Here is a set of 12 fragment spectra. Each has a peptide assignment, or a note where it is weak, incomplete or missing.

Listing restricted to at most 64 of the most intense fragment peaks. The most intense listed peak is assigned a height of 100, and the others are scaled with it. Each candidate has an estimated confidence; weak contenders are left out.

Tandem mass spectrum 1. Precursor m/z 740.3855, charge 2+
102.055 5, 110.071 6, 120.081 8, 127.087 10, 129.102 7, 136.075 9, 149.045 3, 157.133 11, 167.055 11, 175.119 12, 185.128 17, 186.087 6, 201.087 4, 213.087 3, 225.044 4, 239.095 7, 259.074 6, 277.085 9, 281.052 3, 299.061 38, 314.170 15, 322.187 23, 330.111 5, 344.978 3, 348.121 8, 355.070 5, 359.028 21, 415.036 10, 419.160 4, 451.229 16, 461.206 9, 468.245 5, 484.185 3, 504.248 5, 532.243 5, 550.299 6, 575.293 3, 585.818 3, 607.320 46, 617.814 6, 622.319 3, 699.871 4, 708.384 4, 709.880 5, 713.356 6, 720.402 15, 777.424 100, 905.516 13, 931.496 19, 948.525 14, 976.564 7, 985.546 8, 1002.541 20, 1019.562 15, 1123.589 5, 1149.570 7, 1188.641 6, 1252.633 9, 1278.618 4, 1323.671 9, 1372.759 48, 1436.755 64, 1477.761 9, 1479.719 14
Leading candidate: LAEM[+15.9949]AK[+43.0058]GLGVEFR
Confidence: 90%
Other contenders: none
Modifications: oxidation on M4 and carbamylation on K6
Calculated monoisotopic mass: 1478.7551 Da
Backbone bonds with an ion: 11 of 12
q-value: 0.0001
Protein: D-amino acid dehydrogenase 1 (dadA1, Q9HTQ0)
Taxon: Pseudomonas aeruginosa
Labelled peaks: 102.055 E immonium | 120.081 F immonium | 157.133 a2+ | 175.119 y1+ | 185.128 b2+ | 201.087 internal-AE | 259.074 internal-EM[+15.9949]-H2O | 277.085 internal-EM[+15.9949] | 314.170 b3+ | 322.187 y2+ | 330.111 internal-AEM[+15.9949]-H2O | 348.121 internal-AEM[+15.9949] | 419.160 internal-AEM[+15.9949]A | 451.229 y3+ | 461.206 b4+ | 468.245 b5-CH4SO+ | 504.248 a5+ | 532.243 b5+ | 550.299 y4+ | 575.293 y10-NH3++ | 607.320 y5+ | 708.384 p-CH4SO++ | 720.402 y6+ | 777.424 y7+ | 931.496 y8-NH3+ | 948.525 y8+ | 1002.541 y9-NH3+ | 1019.562 y9+ | 1149.570 y10-NH3+ | 1278.618 y11-NH3+

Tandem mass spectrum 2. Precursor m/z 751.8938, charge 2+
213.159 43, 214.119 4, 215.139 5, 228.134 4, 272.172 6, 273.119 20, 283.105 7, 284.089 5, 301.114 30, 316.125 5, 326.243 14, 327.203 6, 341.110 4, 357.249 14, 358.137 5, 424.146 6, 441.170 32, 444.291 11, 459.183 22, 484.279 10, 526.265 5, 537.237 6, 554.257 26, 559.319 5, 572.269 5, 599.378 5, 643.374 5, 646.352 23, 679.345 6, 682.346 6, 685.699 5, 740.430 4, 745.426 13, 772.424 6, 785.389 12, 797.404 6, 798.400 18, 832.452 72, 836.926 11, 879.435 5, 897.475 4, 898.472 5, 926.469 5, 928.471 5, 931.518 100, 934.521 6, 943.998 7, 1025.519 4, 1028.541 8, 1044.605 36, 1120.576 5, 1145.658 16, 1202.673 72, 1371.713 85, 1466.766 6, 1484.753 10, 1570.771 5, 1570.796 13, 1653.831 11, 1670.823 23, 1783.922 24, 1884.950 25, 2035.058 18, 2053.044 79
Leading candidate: NE[+57.0215]GTIVSVSDGIVR
Confidence: 40%
Other contenders: [+57.0215]-NEGTIVSVSDGIVR (prob. 35%)
The site of the modification is ambiguous.
Labelled peaks for the first candidate: 213.159 internal-IV | 215.139 internal-TI | 273.119 a2+ | 283.105 b2-H2O+ | 284.089 b2-NH3+ | 301.114 b2+ | 341.110 b3-NH3+ | 358.137 b3+ | 441.170 b4-H2O+ | 444.291 y4+ | 459.183 b4+ | 554.257 b5-H2O+ | 559.319 y5+ | 572.269 b5+ | 646.352 y6+ | 745.426 y7+ | 832.452 y8+ | 926.469 b9-H2O+ | 931.518 y9+ | 1044.605 y10+ | 1145.658 y11+ | 1202.673 y12+ | 1371.713 y13-NH3+

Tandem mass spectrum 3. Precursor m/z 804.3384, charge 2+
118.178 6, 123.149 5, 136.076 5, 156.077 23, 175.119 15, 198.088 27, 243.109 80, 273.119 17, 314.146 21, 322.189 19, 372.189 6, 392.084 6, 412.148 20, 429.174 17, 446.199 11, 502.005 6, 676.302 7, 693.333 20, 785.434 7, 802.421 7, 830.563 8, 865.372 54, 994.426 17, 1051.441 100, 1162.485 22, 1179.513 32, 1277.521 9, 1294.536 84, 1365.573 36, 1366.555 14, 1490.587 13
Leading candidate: [+57.0215]-ANADQGEGDQNEFR
Confidence: 70%
Other contenders: none
Labelled peaks: 175.119 y1+ | 243.109 b2+ | 314.146 b3+ | 322.189 y2+ | 412.148 b4-NH3+ | 429.174 b4+ | 676.302 y5-NH3+ | 693.333 y5+ | 865.372 y7+ | 994.426 y8+ | 1051.441 y9+ | 1162.485 y10-NH3+ | 1179.513 y10+ | 1277.521 y11-NH3+ | 1294.536 y11+ | 1365.573 y12+

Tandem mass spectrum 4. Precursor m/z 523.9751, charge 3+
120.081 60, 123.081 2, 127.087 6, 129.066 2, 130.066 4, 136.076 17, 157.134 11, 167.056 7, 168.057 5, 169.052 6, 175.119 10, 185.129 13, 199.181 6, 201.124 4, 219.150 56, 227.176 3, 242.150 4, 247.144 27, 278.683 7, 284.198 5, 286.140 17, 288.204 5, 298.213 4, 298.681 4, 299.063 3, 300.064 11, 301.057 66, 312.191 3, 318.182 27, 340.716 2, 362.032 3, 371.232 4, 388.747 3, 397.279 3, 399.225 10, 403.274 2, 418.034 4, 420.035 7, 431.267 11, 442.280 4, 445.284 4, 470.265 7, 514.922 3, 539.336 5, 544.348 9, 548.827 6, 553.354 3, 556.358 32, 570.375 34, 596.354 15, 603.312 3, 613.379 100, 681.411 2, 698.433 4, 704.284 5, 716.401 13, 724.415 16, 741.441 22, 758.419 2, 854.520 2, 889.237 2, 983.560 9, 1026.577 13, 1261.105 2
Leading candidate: FVALLGDLQGPK[+43.0058]IR
Confidence: 90%
Other contenders: none
Modifications: carbamylation on K12
Calculated monoisotopic mass: 1568.9039 Da
Backbone bonds with an ion: 10 of 13
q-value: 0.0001
Protein: Pyruvate kinase (pyk, A0A069PYA5)
Taxon: Pseudomonas aeruginosa
Labelled peaks: 120.081 F immonium | 157.134 internal-AL-CO | 175.119 y1+ | 185.129 internal-AL | 199.181 internal-LL-CO | 219.150 a2+ | 227.176 internal-LL | 242.150 internal-LQ | 247.144 b2+ | 278.683 y4++ | 284.198 internal-VAL | 286.140 internal-LGD | 288.204 y2+ | 298.213 internal-ALL | 298.681 y5-NH3++ | 318.182 b3+ | 397.279 internal-VALL | 399.225 internal-LLGD | 403.274 a4+ | 431.267 b4+ | 442.280 y3-NH3+ | 539.336 y4-NH3+ | 544.348 b5+ | 556.358 y4+ | 596.354 y5-NH3+ | 613.379 y5+ | 716.401 b7+ | 724.415 y6-NH3+ | 741.441 y6+ | 854.520 y7+ | 1026.577 y9+

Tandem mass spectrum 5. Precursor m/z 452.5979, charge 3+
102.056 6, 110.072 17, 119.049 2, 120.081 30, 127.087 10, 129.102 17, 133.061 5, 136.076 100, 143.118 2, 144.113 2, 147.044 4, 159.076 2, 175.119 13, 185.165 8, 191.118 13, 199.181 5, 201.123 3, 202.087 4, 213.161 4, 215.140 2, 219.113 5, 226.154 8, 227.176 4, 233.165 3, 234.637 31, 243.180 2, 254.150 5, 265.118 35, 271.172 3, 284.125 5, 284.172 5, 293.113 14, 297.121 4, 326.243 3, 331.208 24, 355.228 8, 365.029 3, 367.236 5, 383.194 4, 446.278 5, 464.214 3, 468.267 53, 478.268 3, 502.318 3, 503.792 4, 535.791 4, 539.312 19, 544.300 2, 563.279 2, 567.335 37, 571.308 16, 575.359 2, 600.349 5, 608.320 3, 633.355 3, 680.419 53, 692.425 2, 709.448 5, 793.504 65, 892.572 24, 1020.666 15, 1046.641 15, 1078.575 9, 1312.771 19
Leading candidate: YEK[+43.0058]VILVHGVR
Confidence: 80%
Other contenders: [+43.0058]-YEKVILVHGVR (prob. 10%)
The site of the modification is ambiguous.
Protein: Ferredoxin--NADP reductase (fpr, Q9HYK7)
Taxon: Pseudomonas aeruginosa
Labelled peaks for the first candidate: 102.056 E immonium | 110.072 H immonium | 136.076 Y immonium | 175.119 y1+ | 185.165 internal-VI-CO | 199.181 internal-IL-CO | 213.161 internal-VI | 227.176 internal-IL | 234.637 y4++ | 265.118 a2+ | 284.172 y5++ | 293.113 b2+ | 326.243 internal-VIL | 331.208 y3+ | 355.228 y9+++ | 464.214 b3+ | 468.267 y4+ | 563.279 b4+ | 567.335 y5+ | 680.419 y6+ | 793.504 y7+ | 892.572 y8+ | 1046.641 y9-NH3+

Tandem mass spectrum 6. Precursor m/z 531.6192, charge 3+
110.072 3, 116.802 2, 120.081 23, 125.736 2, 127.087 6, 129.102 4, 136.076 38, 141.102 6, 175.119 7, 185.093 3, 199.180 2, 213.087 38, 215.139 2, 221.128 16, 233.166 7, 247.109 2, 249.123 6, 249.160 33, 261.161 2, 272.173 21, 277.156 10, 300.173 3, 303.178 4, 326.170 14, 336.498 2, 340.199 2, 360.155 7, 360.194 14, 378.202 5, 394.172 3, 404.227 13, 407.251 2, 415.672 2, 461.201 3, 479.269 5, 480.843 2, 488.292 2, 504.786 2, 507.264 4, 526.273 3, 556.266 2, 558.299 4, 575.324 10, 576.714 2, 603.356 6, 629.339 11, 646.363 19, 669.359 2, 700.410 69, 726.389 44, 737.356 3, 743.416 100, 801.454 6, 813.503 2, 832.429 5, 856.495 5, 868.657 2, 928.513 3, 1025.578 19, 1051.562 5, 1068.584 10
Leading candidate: LYTFPDLPAK[+43.0058]TQR
Confidence: 90%
Other contenders: none
Modifications: carbamylation on K10
Calculated monoisotopic mass: 1591.8358 Da
Backbone bonds with an ion: 10 of 12
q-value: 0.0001
Protein: Putrescine-binding periplasmic protein SpuD (spuD, Q9I6J1)
Taxon: Pseudomonas aeruginosa
Labelled peaks: 120.081 F immonium | 136.076 Y immonium | 175.119 y1+ | 185.093 internal-PD-CO | 213.087 internal-PD | 221.128 internal-TF-CO | 249.123 internal-TF | 249.160 a2+ | 277.156 b2+ | 303.178 y2+ | 326.170 internal-PDL | 340.199 internal-PAK[+43.0058] | 360.155 internal-FPD | 360.194 b3-H2O+ | 378.202 b3+ | 404.227 y3+ | 461.201 internal-TFPD | 507.264 b4-H2O+ | 526.273 y9-NH3++ | 558.299 y4-NH3+ | 575.324 y4+ | 629.339 y5-NH3+ | 646.363 y5+ | 726.389 y6-NH3+ | 737.356 b6+ | 743.416 y6+ | 832.429 b7-H2O+ | 856.495 y7+ | 1051.562 y9-NH3+ | 1068.584 y9+

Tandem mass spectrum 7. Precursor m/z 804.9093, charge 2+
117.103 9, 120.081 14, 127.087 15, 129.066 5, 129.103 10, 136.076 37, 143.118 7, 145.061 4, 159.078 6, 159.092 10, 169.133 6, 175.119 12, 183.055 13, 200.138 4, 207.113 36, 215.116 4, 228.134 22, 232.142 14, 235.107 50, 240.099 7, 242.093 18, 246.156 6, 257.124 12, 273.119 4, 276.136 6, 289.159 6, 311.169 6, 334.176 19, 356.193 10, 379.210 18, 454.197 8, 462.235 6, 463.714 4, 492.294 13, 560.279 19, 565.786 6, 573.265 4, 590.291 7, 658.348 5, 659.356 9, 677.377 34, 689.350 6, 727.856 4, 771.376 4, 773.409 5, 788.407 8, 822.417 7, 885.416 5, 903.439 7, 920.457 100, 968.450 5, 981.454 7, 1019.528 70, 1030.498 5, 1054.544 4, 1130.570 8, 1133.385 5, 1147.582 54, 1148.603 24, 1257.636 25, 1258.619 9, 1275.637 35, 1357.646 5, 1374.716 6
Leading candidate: unassigned

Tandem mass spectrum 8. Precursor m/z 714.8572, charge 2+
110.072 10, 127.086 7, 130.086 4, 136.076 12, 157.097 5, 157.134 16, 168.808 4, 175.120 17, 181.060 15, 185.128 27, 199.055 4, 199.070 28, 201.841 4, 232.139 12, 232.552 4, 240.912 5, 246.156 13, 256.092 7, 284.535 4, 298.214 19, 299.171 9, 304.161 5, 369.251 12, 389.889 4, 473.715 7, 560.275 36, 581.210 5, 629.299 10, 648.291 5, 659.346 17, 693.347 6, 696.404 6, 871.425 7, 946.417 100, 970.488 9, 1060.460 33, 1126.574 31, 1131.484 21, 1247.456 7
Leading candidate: AIIANPNSSAE[+57.0215]ER
Confidence: 65%
Other contenders: none
Labelled peaks: 157.134 a2+ | 175.120 y1+ | 185.128 b2+ | 298.214 b3+ | 299.171 internal-IAN | 304.161 y2+ | 369.251 b4+ | 473.715 y8++ | 648.291 y5+ | 946.417 y8+ | 1060.460 y9+ | 1131.484 y10+

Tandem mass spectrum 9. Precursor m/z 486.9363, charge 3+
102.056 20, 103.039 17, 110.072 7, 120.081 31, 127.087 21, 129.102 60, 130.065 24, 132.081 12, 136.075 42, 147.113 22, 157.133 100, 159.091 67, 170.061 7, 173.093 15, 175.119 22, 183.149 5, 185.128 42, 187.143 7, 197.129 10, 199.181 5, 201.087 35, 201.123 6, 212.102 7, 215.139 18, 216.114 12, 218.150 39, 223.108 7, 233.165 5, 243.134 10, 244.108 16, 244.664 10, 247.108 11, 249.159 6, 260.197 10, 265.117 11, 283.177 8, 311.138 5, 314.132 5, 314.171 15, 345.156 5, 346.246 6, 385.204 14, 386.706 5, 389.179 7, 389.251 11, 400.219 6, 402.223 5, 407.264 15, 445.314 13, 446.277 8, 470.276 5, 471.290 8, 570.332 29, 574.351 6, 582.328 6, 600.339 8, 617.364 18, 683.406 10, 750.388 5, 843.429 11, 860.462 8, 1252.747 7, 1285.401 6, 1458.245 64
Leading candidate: ALAELTGWEVK[+43.0058]KA
Confidence: 85%
Other contenders: none
Modifications: carbamylation on K11
Calculated monoisotopic mass: 1457.7878 Da
Backbone bonds with an ion: 8 of 12
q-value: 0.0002
Protein: Succinate--CoA ligase [ADP-forming] subunit alpha (sucD, Q51567)
Taxon: Pseudomonas aeruginosa
Labelled peaks: 102.056 E immonium | 157.133 a2+ | 159.091 W immonium | 185.128 b2+ | 201.123 y2-NH3+ | 218.150 y2+ | 244.664 y4++ | 314.171 internal-LAE | 345.156 internal-TGW | 385.204 b4+ | 389.251 y3+ | 400.219 internal-EVK[+43.0058] | 402.223 y6++ | 471.290 y4-NH3+ | 600.339 y5-NH3+ | 617.364 y5+ | 843.429 y7-NH3+ | 860.462 y7+

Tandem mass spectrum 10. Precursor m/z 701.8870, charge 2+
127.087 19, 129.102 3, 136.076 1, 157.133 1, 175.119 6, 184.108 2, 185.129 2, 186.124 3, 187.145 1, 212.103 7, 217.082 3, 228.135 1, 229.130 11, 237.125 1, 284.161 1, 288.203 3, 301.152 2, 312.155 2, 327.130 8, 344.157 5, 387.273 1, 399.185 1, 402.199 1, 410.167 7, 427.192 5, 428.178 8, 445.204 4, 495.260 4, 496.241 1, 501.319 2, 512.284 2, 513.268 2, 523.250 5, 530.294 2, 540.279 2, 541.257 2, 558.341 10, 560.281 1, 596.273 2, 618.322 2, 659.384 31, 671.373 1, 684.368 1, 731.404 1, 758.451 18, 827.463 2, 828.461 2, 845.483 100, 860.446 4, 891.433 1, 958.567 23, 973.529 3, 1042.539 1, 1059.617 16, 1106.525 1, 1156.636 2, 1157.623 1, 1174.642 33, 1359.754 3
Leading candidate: GK[+43.0058]DTISVTGNVLR
Confidence: 90%
Other contenders: none
Modifications: carbamylation on K2
Calculated monoisotopic mass: 1401.7576 Da
Backbone bonds with an ion: 11 of 12
Labelled peaks: 175.119 y1+ | 212.103 b2-NH3+ | 217.082 internal-DT | 229.130 b2+ | 288.203 y2+ | 327.130 b3-NH3+ | 344.157 b3+ | 387.273 y3+ | 427.192 b4-H2O+ | 428.178 b4-NH3+ | 445.204 b4+ | 501.319 y4+ | 540.279 b5-H2O+ | 541.257 b5-NH3+ | 558.341 y5+ | 659.384 y6+ | 758.451 y7+ | 828.461 y8-NH3+ | 845.483 y8+ | 958.567 y9+ | 1059.617 y10+ | 1156.636 y11-H2O+ | 1157.623 y11-NH3+ | 1174.642 y11+

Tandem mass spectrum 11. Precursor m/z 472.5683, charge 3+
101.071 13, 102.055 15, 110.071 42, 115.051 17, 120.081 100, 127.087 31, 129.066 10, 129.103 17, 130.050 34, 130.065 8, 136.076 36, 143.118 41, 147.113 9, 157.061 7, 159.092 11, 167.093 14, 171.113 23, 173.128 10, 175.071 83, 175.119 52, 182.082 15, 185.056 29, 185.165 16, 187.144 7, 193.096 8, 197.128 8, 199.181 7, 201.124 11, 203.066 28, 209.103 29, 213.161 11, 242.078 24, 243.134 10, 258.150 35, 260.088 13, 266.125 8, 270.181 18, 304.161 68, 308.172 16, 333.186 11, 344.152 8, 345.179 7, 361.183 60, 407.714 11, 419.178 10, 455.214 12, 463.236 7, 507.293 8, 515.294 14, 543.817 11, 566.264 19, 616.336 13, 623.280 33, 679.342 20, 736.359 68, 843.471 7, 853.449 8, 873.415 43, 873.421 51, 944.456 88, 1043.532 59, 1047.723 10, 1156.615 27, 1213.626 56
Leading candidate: DSGIVAHLFDE[+57.0215]R
Confidence: 40%
Other contenders: DSGIVAHLFD[+57.0215]ER (prob. 25%); DSGIVAH[+57.0215]LFDER (prob. 10%)
The site of the modification is ambiguous.
Labelled peaks for the first candidate: 110.071 H immonium | 120.081 F immonium | 143.118 internal-GI-CO | 171.113 internal-GI | 175.071 a2+ | 175.119 y1+ | 185.056 b2-H2O+ | 185.165 internal-IV-CO | 203.066 b2+ | 209.103 internal-AH | 213.161 internal-IV | 242.078 b3-H2O+ | 260.088 b3+ | 270.181 internal-GIV | 308.172 internal-VAH | 344.152 y2-NH3+ | 361.183 y2+ | 623.280 y4+ | 736.359 y5+ | 873.421 y6+ | 944.456 y7+ | 1043.532 y8+ | 1156.615 y9+ | 1213.626 y10+

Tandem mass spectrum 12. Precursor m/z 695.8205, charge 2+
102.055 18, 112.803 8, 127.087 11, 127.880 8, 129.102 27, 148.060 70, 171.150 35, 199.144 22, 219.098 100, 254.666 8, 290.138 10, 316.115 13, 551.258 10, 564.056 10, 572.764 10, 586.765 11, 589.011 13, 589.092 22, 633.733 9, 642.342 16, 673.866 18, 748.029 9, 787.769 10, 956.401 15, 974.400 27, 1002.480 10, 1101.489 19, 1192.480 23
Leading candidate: VVKEE[+57.0215]GSEEGAAE
Confidence: 10%
Other contenders: VVKE[+57.0215]EGSEEGAAE (prob. 10%); VVKEEGSEE[+57.0215]GAAE (prob. 5%); VVKEEGSE[+57.0215]EGAAE (prob. 5%)
The site of the modification is ambiguous.
Labelled peaks for the first candidate: 102.055 E immonium | 148.060 y1+ | 171.150 a2+ | 199.144 b2+ | 219.098 y2+ | 290.138 y3+ | 316.115 internal-EE[+57.0215] | 551.258 b10++ | 586.765 b11++ | 642.342 b5+ | 1101.489 b10+ | 1192.480 y11+

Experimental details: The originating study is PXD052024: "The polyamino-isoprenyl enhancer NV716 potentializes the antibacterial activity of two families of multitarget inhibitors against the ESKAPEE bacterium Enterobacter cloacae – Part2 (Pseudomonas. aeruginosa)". Sample: Pseudomonas aeruginosa BWHPSA046. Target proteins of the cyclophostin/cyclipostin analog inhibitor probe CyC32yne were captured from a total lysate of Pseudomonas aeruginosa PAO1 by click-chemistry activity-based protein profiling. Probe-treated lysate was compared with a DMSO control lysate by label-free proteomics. Proteins were digested with trypsin. The instrument was Q Exactive Plus. Note that fragments of known charge are reported as if singly charged.